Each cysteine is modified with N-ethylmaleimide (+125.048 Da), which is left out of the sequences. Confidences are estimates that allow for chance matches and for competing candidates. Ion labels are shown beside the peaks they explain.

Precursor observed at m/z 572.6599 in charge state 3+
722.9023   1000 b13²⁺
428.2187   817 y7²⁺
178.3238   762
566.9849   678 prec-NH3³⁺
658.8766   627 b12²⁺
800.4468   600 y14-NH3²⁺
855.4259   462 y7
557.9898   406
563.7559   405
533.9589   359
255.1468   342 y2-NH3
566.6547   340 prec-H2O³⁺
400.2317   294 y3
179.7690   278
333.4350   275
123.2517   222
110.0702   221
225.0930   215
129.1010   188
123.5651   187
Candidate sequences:
1. VPVRRPGVPQTEQPR, probability 0.60
Observed mass: 1714.958 Da

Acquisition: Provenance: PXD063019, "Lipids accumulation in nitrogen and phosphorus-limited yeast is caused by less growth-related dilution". Organisms in this study: Yarrowia lipolytica and Rhodotorula toruloides. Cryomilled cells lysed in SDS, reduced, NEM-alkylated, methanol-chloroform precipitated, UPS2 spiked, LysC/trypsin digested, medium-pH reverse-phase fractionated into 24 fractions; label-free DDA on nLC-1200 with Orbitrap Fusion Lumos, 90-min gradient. Conditions of this sample: strain: IFO0880; material: cells; method: label-free data-dependent acquisition, Orbitrap Fusion Lumos. Protein digestion was performed with trypsin. Method used for fragmentation: HCD.